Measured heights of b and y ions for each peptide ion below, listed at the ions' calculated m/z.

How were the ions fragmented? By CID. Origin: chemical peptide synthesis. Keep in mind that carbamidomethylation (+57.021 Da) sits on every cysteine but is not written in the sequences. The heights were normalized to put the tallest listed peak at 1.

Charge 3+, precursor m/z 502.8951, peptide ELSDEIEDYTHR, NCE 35
175.119 [0.01] y1; 207.116 [0.01] y3 2+;
243.134 [0.01] b2; 288.648 [0.02] y4 2+;
312.178 [0.10] y2; 330.166 [0.01] b3;
346.162 [0.04] y5 2+; 410.683 [0.17] y6 2+;
413.226 [0.01] y3; 445.193 [0.01] b4;
467.225 [0.24] y7 2+; 531.746 [0.16] y8 2+;
574.235 [0.01] b5; 576.289 [0.01] y4;
589.260 [0.37] y9 2+; 632.776 [1.00] y10 2+;
666.783 [0.01] b11 2+; 687.320 [0.01] b6;
689.318 [0.01] y11 2+; 691.316 [0.01] y5;
816.362 [0.01] b7; 820.358 [0.01] y6;
931.389 [0.01] b8; 933.442 [0.01] y7;
1177.512 [0.01] y9

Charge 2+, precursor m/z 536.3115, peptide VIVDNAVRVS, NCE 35
205.118 [0.09] y2; 213.160 [0.28] b2;
266.166 [0.01] y5 2+; 312.228 [0.07] b3;
323.188 [0.01] y6 2+; 361.219 [0.41] y3;
427.255 [0.08] b4; 430.235 [0.26] y8 2+;
434.256 [1.00] b8 2+; 460.288 [0.26] y4;
483.790 [0.44] b9 2+; 486.777 [0.03] y9 2+;
531.325 [0.05] y5; 541.298 [0.01] b5;
612.335 [0.12] b6; 645.368 [0.14] y6;
711.404 [0.16] b7; 760.395 [0.36] y7;
859.463 [0.91] y8; 867.505 [0.44] b8;
966.573 [0.03] b9; 972.547 [0.01] y9

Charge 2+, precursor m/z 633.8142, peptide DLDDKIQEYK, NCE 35
229.118 [0.11] b2; 294.137 [0.01] b5 2+;
310.176 [0.94] y2; 344.145 [0.11] b3;
404.732 [0.04] y6 2+; 439.219 [0.14] y3;
459.172 [0.16] b4; 462.245 [0.40] y7 2+;
479.230 [0.01] b8 2+; 519.759 [0.60] y8 2+;
560.761 [0.01] b9 2+; 567.277 [0.33] y4;
576.301 [1.00] y9 2+; 587.267 [0.09] b5;
680.361 [0.52] y5; 700.351 [0.27] b6;
808.456 [0.40] y6; 828.410 [0.10] b7;
923.483 [0.42] y7; 957.452 [0.88] b8;
1038.510 [0.39] y8; 1120.516 [0.20] b9

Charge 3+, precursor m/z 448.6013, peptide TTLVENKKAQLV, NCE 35
203.103 [0.14] b2; 231.170 [0.01] y2;
316.187 [0.03] b3; 359.229 [0.01] y3;
400.753 [0.09] y7 2+; 415.255 [0.05] b4;
430.266 [0.14] y4; 465.274 [0.04] y8 2+;
493.287 [0.01] b9 2+; 514.809 [0.14] y9 2+;
544.298 [0.01] b5; 557.317 [0.04] b10 2+;
558.361 [0.03] y5; 571.351 [1.00] y10 2+;
613.859 [0.16] b11 2+; 621.874 [0.23] y11 2+;
658.341 [0.01] b6; 686.456 [0.01] y6;
800.499 [0.01] y7; 914.531 [0.01] b8;
929.541 [0.01] y8

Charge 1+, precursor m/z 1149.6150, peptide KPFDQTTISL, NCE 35
373.223 [0.01] b3; 433.266 [0.01] y4;
488.250 [0.14] b4; 534.313 [0.01] y5;
616.309 [0.04] b5; 662.372 [0.02] y6;
717.357 [0.09] b6; 777.399 [0.02] y7;
818.404 [0.15] b7; 924.467 [0.02] y8;
931.488 [1.00] b8; 1018.520 [0.31] b9;
1021.520 [0.04] y9

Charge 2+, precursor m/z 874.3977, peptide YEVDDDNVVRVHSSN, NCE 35
293.113 [0.14] b2; 307.125 [0.02] y3;
392.182 [0.04] b3; 444.184 [0.25] y4;
506.270 [0.02] y9 2+; 507.209 [0.10] b4;
543.252 [0.10] y5; 563.784 [0.04] y10 2+;
603.275 [0.05] b10 2+; 621.297 [0.11] y11 2+;
622.235 [0.14] b5; 652.810 [0.03] b11 2+;
678.811 [0.16] y12 2+; 699.353 [0.59] y6;
721.339 [1.00] b12 2+; 728.345 [0.59] y13 2+;
737.262 [0.18] b6; 764.855 [0.74] b13 2+;
792.866 [0.05] y14 2+; 798.422 [0.47] y7;
808.371 [0.43] b14 2+; 851.305 [0.08] b7;
897.490 [0.10] y8; 950.374 [0.13] b8;
1011.533 [0.41] y9; 1049.442 [0.11] b9;
1126.560 [0.27] y10; 1205.543 [0.39] b10;
1241.587 [0.23] y11; 1304.612 [0.73] b11;
1356.614 [0.12] y12; 1441.671 [0.22] b12;
1455.682 [0.05] y13; 1528.703 [0.01] b13

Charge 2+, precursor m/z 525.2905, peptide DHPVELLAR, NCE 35
225.111 [0.07] b4 2+; 236.666 [0.12] y4 2+;
246.156 [0.02] y2; 253.093 [0.70] b2;
289.632 [0.01] b5 2+; 301.187 [0.01] y5 2+;
346.174 [0.01] b6 2+; 350.146 [0.02] b3;
359.240 [0.03] y3; 402.716 [0.01] b7 2+;
438.235 [0.01] b8 2+; 449.214 [0.02] b4;
472.324 [0.08] y4; 578.257 [0.02] b5;
601.367 [0.13] y5; 691.341 [0.01] b6;
700.435 [0.09] y6; 797.488 [1.00] y7;
804.425 [0.01] b7; 875.462 [0.01] b8;
934.547 [0.01] y8

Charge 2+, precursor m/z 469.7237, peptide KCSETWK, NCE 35
147.113 [0.05] y1; 253.107 [0.01] b4 2+;
282.145 [0.01] y4 2+; 289.133 [0.04] b2;
303.631 [0.01] b5 2+; 333.192 [0.06] y2;
376.165 [0.01] b3; 396.671 [0.03] b6 2+;
405.676 [0.04] y6 2+; 434.240 [0.15] y3;
505.208 [0.05] b4; 563.282 [0.02] y4;
606.255 [0.04] b5; 650.314 [0.28] y5;
792.334 [0.21] b6; 810.345 [1.00] y6

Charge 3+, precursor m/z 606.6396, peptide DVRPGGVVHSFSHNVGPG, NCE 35
173.092 [0.04] y2; 186.106 [0.01] b3 2+;
215.103 [0.01] b2; 230.114 [0.13] y3;
263.143 [0.01] b5 2+; 329.182 [0.03] y4;
334.162 [0.01] y7 2+; 341.188 [0.01] b7 2+;
371.204 [0.02] b3; 390.722 [0.02] b8 2+;
443.225 [0.04] y5; 451.212 [0.01] y9 2+;
459.251 [0.26] b9 2+; 468.257 [0.02] b4;
502.767 [0.14] b10 2+; 519.741 [0.11] y10 2+;
525.278 [0.02] b5; 576.301 [0.12] b11 2+;
580.284 [0.04] y6; 582.299 [0.71] b6;
619.817 [0.02] b12 2+; 647.320 [0.01] y13 2+;
667.316 [0.04] y7; 675.831 [0.02] y14 2+;
681.368 [0.05] b7; 688.347 [0.13] b13 2+;
724.357 [0.04] y15 2+; 745.368 [0.40] b14 2+;
780.436 [0.29] b8; 794.903 [1.00] b15 2+;
802.408 [0.02] y16 2+; 814.384 [0.26] y8;
823.413 [0.87] b16 2+; 901.416 [0.12] y9;
917.495 [0.03] b9; 1004.527 [0.01] b10;
1038.475 [0.02] y10; 1137.544 [0.01] y11;
1151.596 [0.01] b11; 1238.628 [0.01] b12